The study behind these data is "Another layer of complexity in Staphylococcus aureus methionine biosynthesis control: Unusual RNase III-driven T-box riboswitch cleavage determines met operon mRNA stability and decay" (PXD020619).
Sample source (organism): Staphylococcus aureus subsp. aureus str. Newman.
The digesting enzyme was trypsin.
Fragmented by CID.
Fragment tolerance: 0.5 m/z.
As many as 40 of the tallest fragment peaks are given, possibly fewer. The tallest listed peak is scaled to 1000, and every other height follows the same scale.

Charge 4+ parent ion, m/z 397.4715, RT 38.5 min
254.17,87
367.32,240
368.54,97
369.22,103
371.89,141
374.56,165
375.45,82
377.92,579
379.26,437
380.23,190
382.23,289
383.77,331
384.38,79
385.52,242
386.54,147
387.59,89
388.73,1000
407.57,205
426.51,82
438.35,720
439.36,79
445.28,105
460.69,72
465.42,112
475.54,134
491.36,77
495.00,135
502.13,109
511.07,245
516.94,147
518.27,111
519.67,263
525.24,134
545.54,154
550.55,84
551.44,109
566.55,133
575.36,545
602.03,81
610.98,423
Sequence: SK(+8.01)ADQDK(+8.01)MTQALVK(+8.01) (favoured)
Precursor neutral mass: 1585.857 Da
Interpreted peaks: 438.35 is y4 | 575.36 is b10^2 | 610.98 is b11^2 | 367.32 is y3 | 525.24 is y9^2 | 566.55 is y5 or b10-H2O^2 | 254.17 is y2 | 439.36 is y4 13C | 460.69 is b8^2